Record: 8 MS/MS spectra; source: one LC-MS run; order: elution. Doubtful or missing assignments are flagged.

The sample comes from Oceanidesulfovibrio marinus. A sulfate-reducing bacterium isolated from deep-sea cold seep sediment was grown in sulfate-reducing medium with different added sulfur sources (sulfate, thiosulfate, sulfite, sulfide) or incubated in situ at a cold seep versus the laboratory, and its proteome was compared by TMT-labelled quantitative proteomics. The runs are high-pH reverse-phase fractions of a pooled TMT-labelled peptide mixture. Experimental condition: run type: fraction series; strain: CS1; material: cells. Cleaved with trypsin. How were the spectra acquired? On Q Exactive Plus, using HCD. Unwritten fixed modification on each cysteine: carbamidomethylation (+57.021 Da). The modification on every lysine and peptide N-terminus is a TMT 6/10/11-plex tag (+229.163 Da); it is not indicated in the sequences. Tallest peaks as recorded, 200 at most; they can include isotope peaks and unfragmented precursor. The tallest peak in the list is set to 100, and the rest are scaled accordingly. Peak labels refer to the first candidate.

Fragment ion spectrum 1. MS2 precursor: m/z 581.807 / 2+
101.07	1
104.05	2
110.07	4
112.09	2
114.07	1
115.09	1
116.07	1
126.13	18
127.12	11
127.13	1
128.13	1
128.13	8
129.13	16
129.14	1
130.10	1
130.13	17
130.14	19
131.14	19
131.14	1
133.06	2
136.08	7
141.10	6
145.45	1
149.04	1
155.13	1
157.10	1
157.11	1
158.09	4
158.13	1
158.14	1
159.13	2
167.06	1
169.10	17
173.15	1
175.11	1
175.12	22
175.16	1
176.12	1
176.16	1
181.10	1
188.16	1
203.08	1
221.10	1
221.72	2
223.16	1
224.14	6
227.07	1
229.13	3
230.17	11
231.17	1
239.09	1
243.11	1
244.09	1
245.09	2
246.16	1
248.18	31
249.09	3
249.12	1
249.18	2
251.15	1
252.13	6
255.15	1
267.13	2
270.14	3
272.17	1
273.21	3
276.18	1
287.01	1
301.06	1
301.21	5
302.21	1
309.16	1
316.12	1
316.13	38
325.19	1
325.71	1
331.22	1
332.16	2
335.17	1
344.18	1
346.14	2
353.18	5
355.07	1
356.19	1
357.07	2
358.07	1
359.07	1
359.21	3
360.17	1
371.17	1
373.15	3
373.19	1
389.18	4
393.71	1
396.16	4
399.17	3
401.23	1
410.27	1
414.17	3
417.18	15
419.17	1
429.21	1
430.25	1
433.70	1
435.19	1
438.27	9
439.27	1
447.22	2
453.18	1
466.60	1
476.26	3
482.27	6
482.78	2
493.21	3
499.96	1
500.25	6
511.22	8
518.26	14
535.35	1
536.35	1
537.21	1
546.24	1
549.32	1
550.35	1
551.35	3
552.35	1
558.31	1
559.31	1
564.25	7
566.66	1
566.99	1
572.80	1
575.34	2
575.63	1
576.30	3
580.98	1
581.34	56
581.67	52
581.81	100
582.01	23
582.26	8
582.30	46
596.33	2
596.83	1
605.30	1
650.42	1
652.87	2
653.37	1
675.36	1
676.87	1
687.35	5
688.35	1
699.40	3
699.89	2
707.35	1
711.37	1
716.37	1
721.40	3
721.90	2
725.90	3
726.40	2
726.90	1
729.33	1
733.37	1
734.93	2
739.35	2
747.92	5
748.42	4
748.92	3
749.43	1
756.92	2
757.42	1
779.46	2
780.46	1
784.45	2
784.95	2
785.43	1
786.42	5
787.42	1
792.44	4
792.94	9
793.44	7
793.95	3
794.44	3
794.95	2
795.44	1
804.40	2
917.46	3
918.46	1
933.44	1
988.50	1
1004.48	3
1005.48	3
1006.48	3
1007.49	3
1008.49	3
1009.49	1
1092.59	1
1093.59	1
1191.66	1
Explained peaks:
ion	m/z
imm Q	101.07
imm M	104.05
imm R-NH3	112.09
tag reporter	126.13
tag reporter	127.12
tag reporter	127.13
tag reporter	128.13
tag reporter	128.13
tag reporter	129.13
tag reporter	129.14
tag reporter	130.13
tag reporter	130.14
tag reporter	131.14
tag reporter	131.14
y1-H2O	157.11
y1-NH3	158.09
y1	175.12
y1 13C	176.12
y2-NH3	229.13
intact tag	230.17
intact tag 13C	231.17
y2	246.16
a1	331.22
b1	359.21
y3-NH3	360.17
b2	430.25
y4	476.26
b3	558.31
b3 13C	559.31
parent-H2O(2+)	572.80
parent(2+)	581.81
parent(2+) 13C	582.30
y5	605.30
b4	687.35
b4 13C	688.35
y6	733.37
b5	786.42
b5 13C	787.42
y7	804.40
b6	917.46
b6 13C	918.46
b7	988.50
ID: EAQEVMAR
How sure: highly likely
Calculated monoisotopic mass: 1161.6015 Da | Protein's organism: Oceanidesulfovibrio marinus | Order not fixed by the main ion series: none

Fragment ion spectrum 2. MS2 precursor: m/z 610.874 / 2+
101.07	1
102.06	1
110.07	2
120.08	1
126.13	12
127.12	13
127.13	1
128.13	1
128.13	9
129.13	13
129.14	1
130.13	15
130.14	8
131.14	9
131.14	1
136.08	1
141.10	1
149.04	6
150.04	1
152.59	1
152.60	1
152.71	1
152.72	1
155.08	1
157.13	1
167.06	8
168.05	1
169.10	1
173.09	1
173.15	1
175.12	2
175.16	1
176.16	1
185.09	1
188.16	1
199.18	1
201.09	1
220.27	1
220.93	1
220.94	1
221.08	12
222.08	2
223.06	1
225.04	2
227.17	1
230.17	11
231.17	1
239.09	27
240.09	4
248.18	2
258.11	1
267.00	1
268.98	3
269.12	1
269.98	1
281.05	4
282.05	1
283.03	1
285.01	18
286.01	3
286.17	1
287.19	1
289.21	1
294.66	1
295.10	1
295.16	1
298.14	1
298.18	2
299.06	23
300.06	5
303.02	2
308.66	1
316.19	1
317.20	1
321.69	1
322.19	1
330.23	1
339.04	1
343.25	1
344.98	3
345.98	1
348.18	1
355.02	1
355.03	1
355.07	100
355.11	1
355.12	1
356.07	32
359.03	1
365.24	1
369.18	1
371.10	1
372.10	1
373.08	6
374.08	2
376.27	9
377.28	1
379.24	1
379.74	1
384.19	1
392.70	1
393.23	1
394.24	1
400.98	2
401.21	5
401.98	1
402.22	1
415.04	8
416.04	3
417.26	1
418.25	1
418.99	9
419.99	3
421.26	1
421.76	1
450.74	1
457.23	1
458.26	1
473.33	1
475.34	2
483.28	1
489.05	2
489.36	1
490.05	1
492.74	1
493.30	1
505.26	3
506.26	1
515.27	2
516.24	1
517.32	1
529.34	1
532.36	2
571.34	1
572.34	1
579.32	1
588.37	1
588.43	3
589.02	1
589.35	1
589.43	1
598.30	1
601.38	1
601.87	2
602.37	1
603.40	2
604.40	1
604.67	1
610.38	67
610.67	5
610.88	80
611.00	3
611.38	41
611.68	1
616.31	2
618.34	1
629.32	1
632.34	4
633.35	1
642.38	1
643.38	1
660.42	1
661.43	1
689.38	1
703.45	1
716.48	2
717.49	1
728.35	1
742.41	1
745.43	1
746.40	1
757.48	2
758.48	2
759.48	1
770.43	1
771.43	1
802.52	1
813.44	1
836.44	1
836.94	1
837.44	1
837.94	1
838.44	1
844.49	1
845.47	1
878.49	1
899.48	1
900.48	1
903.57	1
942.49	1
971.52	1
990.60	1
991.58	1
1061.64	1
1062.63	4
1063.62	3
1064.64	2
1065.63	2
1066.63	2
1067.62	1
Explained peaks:
ion	m/z
tag reporter	126.13
tag reporter	127.12
tag reporter	127.13
tag reporter	128.13
tag reporter	128.13
tag reporter	129.13
tag reporter	129.14
tag reporter	130.13
tag reporter	130.14
tag reporter	131.14
tag reporter	131.14
intact tag	230.17
intact tag 13C	231.17
b1	287.19
y1	376.27
y1 13C	377.28
y2	475.34
b2	505.26
b2 13C	506.26
y3	532.36
parent-H2O(2+)	601.87
parent-H2O(2+) 13C	602.37
y4	603.40
y4 13C	604.40
b3	618.34
b4	689.38
y5	716.48
y5 13C	717.49
b5	746.40
b6	845.47
ID: GW[Dioxidation]LAGVK
How sure: about even

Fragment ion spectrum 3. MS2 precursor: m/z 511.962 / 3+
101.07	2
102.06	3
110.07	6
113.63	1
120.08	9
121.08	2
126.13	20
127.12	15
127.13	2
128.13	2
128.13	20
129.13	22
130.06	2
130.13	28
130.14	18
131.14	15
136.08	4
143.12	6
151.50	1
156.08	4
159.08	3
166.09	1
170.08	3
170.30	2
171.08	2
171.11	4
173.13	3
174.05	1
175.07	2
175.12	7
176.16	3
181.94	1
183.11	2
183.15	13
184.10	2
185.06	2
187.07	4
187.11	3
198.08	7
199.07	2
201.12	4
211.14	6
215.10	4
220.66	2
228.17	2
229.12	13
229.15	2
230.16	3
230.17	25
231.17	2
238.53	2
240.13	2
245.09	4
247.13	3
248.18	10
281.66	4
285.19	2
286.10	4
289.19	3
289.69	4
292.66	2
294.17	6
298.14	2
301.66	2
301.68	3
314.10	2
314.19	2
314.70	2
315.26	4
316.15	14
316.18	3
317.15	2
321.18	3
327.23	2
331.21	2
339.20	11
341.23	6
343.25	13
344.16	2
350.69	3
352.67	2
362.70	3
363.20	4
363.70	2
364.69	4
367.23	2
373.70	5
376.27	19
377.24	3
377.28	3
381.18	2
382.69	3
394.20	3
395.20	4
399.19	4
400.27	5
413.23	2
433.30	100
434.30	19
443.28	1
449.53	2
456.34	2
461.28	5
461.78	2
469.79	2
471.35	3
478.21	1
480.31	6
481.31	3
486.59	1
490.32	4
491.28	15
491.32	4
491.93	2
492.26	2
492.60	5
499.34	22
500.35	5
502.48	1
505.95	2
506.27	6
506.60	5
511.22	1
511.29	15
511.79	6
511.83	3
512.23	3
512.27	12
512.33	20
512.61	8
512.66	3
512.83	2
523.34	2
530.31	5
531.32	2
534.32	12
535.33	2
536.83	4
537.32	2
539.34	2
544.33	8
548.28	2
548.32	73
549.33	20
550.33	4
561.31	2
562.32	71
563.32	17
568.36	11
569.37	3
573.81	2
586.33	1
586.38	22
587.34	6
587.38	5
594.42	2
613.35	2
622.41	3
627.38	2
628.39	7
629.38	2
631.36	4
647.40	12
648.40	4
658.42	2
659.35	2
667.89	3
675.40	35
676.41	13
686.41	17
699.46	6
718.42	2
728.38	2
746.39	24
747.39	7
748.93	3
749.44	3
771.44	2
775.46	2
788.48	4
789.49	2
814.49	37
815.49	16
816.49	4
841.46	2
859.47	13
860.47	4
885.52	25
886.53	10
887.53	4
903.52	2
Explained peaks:
ion	m/z
imm F	120.08
imm F 13C	121.08
tag reporter	126.13
tag reporter	127.12
tag reporter	127.13
tag reporter	128.13
tag reporter	128.13
tag reporter	129.13
tag reporter	130.13
tag reporter	130.14
tag reporter	131.14
intact tag	230.17
intact tag 13C	231.17
int. LDS-H2O	298.14
int. DSE[Dehydrated]	314.10
int. LDS	316.15
y4(2+)	316.18
int. LDS 13C	317.15
y5-H2O(2+)	364.69
y5(2+)	373.70
y1	376.27
b1	377.24
y1 13C	377.28
y2	433.30
y2 13C	434.30
b2	491.28
parent-H2O(3+)	505.95
a3	534.32
a3 13C	535.33
y3	544.33
b3	562.32
b3 13C	563.32
y4-H2O	613.35
y4	631.36
b4	675.40
b4 13C	676.41
y5-H2O	728.38
y5	746.39
y5 13C	747.39
b5	788.48
b5 13C	789.49
y6-H2O	841.46
y6	859.47
y6 13C	860.47
b6	903.52
ID: FNAILDSE[Dehydrated]GK
How sure: about even
Could also be: FNAILDS[Dehydrated]EGK (less likely)
Protein's organism: Oceanidesulfovibrio marinus

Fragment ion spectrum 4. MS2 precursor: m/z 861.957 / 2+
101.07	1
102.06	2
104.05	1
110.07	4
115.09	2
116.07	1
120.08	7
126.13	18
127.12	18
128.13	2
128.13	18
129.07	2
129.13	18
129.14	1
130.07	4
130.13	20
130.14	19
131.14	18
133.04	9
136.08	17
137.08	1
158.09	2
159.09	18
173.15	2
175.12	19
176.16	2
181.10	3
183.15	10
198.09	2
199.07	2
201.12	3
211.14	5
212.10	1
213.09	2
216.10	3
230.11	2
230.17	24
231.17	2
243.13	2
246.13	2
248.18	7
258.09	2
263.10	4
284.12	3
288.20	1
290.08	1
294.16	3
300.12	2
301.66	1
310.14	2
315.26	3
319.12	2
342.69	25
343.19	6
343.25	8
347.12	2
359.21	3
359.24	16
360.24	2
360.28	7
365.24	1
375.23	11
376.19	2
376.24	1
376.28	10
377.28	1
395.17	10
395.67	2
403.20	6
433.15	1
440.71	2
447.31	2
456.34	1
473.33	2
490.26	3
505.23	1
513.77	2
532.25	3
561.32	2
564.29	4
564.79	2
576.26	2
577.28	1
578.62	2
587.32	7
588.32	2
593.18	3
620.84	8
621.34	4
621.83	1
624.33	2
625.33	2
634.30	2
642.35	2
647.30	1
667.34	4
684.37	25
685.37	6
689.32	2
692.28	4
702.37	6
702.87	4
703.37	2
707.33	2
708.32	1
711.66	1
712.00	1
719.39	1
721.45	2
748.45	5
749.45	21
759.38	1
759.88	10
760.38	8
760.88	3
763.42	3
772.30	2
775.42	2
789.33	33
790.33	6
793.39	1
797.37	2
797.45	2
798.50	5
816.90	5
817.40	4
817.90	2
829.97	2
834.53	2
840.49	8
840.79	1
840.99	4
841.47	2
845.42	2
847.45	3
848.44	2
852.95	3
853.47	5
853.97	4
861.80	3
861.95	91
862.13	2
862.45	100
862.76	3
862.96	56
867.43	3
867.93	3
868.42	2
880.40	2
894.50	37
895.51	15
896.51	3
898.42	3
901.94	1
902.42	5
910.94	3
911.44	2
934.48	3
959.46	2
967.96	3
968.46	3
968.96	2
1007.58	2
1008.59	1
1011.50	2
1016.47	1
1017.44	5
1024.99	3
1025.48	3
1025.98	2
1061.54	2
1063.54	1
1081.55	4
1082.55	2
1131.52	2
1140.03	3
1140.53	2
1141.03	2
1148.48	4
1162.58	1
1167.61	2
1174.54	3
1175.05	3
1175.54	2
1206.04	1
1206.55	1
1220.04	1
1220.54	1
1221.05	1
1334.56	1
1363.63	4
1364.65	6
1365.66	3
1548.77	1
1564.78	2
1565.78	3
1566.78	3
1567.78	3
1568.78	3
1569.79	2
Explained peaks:
ion	m/z
imm Q	101.07
imm F	120.08
tag reporter	126.13
tag reporter	127.12
tag reporter	128.13
tag reporter	128.13
tag reporter	129.13
tag reporter	129.14
tag reporter	130.13
tag reporter	130.14
tag reporter	131.14
y1-NH3	158.09
imm W	159.09
y1	175.12
intact tag	230.17
intact tag 13C	231.17
a1	315.26
b1	343.25
y3	359.24
y3 13C	360.24
b2	561.32
y6	642.35
b4	719.39
b5	847.45
parent-H2O(2+)	852.95
parent(2+)	861.95
parent(2+) 13C	862.45
parent(2+) 13C2	862.96
b6	934.48
y10	1061.54
b7-H2O	1063.54
b7	1081.55
b7 13C	1082.55
y11	1162.58
y12-NH3	1363.63
b10	1364.65
b10 13C	1365.66
b12	1548.77
ID: LW[Dioxidation]TGQSFPADLAR
How sure: highly likely
Calculated monoisotopic mass: 1721.8940 Da | Protein's organism: Oceanidesulfovibrio marinus | Order not fixed by the main ion series: P8-D10, L11-A12

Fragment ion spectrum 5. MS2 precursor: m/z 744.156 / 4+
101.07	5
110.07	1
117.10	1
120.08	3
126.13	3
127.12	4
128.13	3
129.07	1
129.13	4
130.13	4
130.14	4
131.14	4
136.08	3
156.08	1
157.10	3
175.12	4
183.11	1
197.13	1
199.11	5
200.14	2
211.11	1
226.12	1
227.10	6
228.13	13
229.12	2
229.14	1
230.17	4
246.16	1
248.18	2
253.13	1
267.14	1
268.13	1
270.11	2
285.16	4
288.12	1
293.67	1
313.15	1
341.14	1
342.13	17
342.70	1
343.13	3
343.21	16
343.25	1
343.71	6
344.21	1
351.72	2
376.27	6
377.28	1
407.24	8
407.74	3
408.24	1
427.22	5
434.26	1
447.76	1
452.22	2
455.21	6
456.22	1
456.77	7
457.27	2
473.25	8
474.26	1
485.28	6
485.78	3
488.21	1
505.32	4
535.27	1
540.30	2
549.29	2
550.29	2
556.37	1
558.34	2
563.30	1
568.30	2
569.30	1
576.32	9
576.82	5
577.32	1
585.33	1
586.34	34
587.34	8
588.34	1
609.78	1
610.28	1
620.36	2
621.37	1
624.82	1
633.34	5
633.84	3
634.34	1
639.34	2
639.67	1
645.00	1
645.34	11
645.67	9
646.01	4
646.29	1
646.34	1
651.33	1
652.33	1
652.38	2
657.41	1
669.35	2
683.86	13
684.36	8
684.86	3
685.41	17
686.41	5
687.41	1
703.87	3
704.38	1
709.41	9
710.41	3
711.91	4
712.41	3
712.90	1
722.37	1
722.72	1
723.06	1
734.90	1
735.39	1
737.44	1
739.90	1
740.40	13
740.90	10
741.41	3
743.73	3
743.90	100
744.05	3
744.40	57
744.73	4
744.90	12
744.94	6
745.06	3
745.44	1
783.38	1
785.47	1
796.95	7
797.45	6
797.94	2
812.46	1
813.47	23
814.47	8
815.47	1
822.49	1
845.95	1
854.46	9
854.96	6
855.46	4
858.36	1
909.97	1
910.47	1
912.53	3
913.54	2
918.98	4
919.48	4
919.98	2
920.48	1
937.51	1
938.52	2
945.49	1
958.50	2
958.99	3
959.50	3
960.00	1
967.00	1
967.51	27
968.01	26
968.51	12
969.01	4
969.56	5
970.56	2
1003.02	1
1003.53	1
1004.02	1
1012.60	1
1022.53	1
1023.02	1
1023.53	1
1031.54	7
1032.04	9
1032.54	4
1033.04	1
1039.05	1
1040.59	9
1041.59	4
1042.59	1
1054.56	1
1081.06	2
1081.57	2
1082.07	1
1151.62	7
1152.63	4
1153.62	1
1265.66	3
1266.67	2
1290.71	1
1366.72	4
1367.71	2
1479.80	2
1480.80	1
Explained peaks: none
ID: unidentified

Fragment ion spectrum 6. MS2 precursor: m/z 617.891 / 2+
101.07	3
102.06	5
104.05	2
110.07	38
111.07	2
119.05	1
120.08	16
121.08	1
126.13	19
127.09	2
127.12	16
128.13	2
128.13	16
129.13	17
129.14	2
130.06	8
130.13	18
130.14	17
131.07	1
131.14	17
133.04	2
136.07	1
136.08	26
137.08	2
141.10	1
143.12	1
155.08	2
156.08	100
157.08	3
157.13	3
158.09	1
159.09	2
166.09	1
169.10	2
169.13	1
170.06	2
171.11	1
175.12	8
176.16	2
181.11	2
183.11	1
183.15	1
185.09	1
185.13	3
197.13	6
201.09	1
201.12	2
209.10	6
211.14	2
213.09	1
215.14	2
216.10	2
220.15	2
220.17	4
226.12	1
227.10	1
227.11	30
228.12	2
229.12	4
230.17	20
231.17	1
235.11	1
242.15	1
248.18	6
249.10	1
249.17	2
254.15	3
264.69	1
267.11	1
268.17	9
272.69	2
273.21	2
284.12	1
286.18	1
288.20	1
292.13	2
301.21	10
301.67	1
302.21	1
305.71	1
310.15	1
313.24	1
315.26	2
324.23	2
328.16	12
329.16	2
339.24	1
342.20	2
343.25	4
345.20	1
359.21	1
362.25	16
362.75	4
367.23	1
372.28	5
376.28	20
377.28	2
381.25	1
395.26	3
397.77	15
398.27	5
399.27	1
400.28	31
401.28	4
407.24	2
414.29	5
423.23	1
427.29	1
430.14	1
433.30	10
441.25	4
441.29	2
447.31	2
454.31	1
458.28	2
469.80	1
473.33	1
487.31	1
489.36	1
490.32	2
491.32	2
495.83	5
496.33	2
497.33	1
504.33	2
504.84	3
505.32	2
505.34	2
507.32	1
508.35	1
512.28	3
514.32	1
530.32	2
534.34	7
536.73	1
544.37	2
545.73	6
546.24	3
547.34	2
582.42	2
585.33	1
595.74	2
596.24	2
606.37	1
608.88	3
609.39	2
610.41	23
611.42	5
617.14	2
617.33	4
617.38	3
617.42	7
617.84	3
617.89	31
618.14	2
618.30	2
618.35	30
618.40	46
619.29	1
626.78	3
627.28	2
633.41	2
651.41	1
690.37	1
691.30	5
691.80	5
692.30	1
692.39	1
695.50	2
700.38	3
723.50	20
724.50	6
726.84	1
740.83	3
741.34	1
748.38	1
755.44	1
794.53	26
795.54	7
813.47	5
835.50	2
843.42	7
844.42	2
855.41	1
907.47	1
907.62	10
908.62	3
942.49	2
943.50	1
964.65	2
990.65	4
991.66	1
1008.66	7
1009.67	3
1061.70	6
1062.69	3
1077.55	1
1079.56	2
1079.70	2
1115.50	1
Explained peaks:
ion	m/z
imm H	110.07
imm H 13C	111.07
tag reporter	126.13
tag reporter	127.12
tag reporter	128.13
tag reporter	128.13
tag reporter	129.13
tag reporter	129.14
tag reporter	130.13
tag reporter	130.14
tag reporter	131.14
y1	156.08
y1 13C	157.08
int. IA-CO	157.13
int. VP-CO	169.13
int. PI-CO	183.15
int. IA	185.13
int. VP	197.13
y2-H2O	209.10
int. PI	211.14
int. LT	215.14
y2	227.11
y2 13C	228.12
intact tag	230.17
intact tag 13C	231.17
int. ALT-H2O	268.17
a1	273.21
int. ALT	286.18
b1	301.21
b1 13C	302.21
y3-H2O	310.15
int. PII	324.23
y3	328.16
y3 13C	329.16
a2	372.28
int. PIIA	395.26
b2	400.28
b2 13C	401.28
y4-H2O	423.23
y4	441.25
b3	497.33
int. PIIAL	508.35
y5	512.28
a4	582.42
parent-H2O(2+)	608.88
int. PIIALT	609.39
b4	610.41
b4 13C	611.42
parent(2+)	617.89
a5	695.50
b5	723.50
b5 13C	724.50
b6	794.53
b6 13C	795.54
y8	835.50
b7	907.62
b7 13C	908.62
b8-H2O	990.65
b8-H2O 13C	991.66
b8	1008.66
b8 13C	1009.67
b9-H2O	1061.70
b9-H2O 13C	1062.69
b9	1079.70
ID: AVPIIALTAH
How sure: almost certain
Calculated monoisotopic mass: 1233.7648 Da | Order not fixed by the main ion series: none

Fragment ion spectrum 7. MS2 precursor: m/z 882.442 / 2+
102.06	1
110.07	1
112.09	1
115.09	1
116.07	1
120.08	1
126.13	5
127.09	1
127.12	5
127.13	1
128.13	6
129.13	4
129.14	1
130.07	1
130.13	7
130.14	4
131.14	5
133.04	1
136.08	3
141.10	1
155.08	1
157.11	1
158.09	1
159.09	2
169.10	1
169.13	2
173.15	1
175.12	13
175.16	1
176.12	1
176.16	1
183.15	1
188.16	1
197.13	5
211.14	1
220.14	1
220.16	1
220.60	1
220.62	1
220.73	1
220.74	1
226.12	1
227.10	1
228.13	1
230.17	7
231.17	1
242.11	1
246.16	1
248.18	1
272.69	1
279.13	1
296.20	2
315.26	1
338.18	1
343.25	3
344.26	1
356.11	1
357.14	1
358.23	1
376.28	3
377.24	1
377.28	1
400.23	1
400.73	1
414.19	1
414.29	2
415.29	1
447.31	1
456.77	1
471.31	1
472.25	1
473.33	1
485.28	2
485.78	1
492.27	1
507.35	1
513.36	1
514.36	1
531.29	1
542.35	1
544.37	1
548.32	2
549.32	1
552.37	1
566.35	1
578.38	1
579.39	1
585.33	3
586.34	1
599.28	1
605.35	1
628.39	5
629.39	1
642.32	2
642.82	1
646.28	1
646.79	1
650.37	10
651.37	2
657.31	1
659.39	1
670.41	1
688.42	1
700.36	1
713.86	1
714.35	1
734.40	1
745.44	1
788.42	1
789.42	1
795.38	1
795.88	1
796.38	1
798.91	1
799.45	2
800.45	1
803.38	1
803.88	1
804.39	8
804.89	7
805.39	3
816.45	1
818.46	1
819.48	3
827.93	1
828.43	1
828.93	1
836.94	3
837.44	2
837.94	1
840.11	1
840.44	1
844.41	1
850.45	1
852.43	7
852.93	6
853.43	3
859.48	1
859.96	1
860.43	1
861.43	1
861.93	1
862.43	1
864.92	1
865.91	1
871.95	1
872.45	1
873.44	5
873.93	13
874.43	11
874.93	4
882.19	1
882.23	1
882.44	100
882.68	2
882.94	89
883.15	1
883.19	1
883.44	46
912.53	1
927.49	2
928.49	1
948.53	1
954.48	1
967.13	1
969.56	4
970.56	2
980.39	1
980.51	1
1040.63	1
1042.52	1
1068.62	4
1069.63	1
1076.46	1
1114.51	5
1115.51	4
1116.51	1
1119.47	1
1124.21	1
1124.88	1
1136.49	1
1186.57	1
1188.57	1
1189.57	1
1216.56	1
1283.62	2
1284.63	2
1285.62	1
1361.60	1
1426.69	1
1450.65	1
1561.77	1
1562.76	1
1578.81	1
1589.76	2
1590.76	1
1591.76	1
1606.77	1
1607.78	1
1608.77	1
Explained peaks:
ion	m/z
imm R-NH3	112.09
tag reporter	126.13
tag reporter	127.12
tag reporter	127.13
tag reporter	128.13
tag reporter	129.13
tag reporter	129.14
tag reporter	130.13
tag reporter	130.14
tag reporter	131.14
imm C(cam)	133.04
imm Y	136.08
y1-H2O	157.11
y1-NH3	158.09
imm W	159.09
y1	175.12
y1 13C	176.12
intact tag	230.17
intact tag 13C	231.17
a1	315.26
y2	338.18
b1	343.25
b1 13C	344.26
b2	414.29
b2 13C	415.29
b3	513.36
b3 13C	514.36
y4-NH3	531.29
y4	548.32
y4 13C	549.32
b4	650.37
b4 13C	651.37
y5	734.40
parent-H2O(2+)	873.44
parent-NH3(2+)	873.93
parent-NH3(2+) 13C	874.43
parent-NH3(2+) 13C2	874.93
parent(2+)	882.44
parent(2+) 13C	882.94
parent(2+) 13C2	883.44
y7	954.48
y8	1114.51
y8 13C	1115.51
y8 13C2	1116.51
a8	1188.57
a8 13C	1189.57
b8	1216.56
b10	1426.69
a11	1561.77
a11 13C	1562.76
b11	1589.76
b11 13C	1590.76
b11 13C2	1591.76
ID: LAVDCGYWPLYR + a sodium ion in place of a proton (+21.982 Da) (site open)
How sure: highly likely
Protein's organism: Oceanidesulfovibrio marinus

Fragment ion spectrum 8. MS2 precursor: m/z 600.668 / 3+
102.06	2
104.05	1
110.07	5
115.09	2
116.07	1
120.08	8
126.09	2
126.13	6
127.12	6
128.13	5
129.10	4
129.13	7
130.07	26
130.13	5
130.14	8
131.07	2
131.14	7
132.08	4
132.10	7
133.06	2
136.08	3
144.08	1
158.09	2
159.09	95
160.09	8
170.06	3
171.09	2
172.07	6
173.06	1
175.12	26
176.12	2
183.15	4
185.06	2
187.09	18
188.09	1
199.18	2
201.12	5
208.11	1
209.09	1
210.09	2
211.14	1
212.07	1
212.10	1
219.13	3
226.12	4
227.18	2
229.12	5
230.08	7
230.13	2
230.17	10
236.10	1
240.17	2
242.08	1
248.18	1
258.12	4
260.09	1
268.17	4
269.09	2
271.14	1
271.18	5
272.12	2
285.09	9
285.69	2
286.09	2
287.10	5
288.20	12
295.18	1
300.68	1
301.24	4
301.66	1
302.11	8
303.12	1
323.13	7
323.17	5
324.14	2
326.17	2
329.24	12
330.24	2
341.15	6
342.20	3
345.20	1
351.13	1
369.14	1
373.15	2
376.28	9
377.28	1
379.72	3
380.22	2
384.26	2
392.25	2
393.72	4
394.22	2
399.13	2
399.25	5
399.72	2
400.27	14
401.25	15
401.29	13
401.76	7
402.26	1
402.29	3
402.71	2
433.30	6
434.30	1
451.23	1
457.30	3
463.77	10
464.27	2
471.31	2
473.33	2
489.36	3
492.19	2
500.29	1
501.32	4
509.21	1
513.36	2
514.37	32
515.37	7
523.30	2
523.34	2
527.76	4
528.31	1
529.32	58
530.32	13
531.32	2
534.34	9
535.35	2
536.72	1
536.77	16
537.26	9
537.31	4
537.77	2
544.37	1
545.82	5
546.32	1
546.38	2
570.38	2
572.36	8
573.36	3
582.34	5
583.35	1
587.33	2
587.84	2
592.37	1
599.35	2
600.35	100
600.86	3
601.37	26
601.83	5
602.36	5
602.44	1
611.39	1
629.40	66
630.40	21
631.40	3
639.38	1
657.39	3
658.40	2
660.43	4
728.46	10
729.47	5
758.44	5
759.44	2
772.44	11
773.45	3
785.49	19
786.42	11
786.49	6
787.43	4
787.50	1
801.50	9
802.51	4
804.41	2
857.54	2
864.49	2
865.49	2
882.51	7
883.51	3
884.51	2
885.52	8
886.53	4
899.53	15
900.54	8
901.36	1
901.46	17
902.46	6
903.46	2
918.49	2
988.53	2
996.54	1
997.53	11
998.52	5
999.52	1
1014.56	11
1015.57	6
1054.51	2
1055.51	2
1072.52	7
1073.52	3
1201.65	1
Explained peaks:
ion	m/z
imm E	102.06
tag reporter	126.13
tag reporter	127.12
tag reporter	128.13
tag reporter	129.13
tag reporter	130.13
tag reporter	130.14
tag reporter	131.14
int. NG-CO	144.08
y1-NH3	158.09
imm W	159.09
imm W 13C	160.09
int. NG	172.07
y1	175.12
y1 13C	176.12
int. LL-CO	199.18
int. DL-CO	201.12
int. LL	227.18
int. DL	229.12
int. DN	230.08
int. AW-CO	230.13
intact tag	230.17
int. AW	258.12
int. NGV	271.14
y2-NH3	271.18
int. AEA	272.12
int. DNG	287.10
y2	288.20
a1	301.24
int. WD	302.11
int. WD 13C	303.12
b1	329.24
b1 13C	330.24
int. DLL	342.20
int. AWD	373.15
y3-NH3	384.26
b2	400.27
y3	401.29
y3 13C	402.29
a3	501.32
y4	514.37
y4 13C	515.37
b3	529.32
b3 13C	530.32
b3 13C2	531.32
b4-H2O	582.34
b4-H2O 13C	583.35
y5-H2O	611.39
y5	629.40
y5 13C	630.40
y5 13C2	631.40
y6	728.46
y6 13C	729.47
y7	785.49
y7 13C	786.49
y8-NH3	882.51
y8-NH3 13C	883.51
y8-NH3 13C2	884.51
y8	899.53
y8 13C	900.54
b6	901.46
b6 13C	902.46
y9-H2O	996.54
y9-NH3	997.53
y9	1014.56
y9 13C	1015.57
b8-H2O	1054.51
b8-H2O 13C	1055.51
b8	1072.52
b8 13C	1073.52
ID: VAEAWDNGVDLLLR
How sure: almost certain
Calculated monoisotopic mass: 1798.9780 Da | Order not fixed by the main ion series: A4-W5